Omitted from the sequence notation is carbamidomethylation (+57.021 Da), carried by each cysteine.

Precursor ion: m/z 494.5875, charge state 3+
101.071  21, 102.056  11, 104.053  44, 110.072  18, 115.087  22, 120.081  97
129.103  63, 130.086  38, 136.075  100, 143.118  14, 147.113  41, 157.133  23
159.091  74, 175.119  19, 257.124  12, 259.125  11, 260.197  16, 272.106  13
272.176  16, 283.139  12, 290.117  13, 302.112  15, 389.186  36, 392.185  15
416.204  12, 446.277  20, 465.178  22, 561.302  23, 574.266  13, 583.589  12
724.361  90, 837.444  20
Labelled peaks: immonium Y = 136.075; y5 = 724.361; immonium W = 159.091; y1-18 = 129.103; immonium M = 104.053; y1 = 147.113; y1-17 = 130.086; b4 = 389.186; y4 = 561.302; internal YDW = 465.178; immonium Q = 101.071; y6 = 837.444; y3 = 446.277; y2 = 260.197; internal DW = 302.112; b6 = 574.266; internal QGA = 257.124
Call: MSGIQGAIYDWIK (confidence 0.99)
Modified residues: none
Chemical formula: C68H104N16O19S
Mass error: +1.5 ppm
Intensity explained: 68%
Cleavages seen: 8 of 12
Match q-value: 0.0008
Precursor neutral mass: 1480.741 Da

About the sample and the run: Proteolysis: trypsin. The experiment used Q Exactive as its mass spectrometer.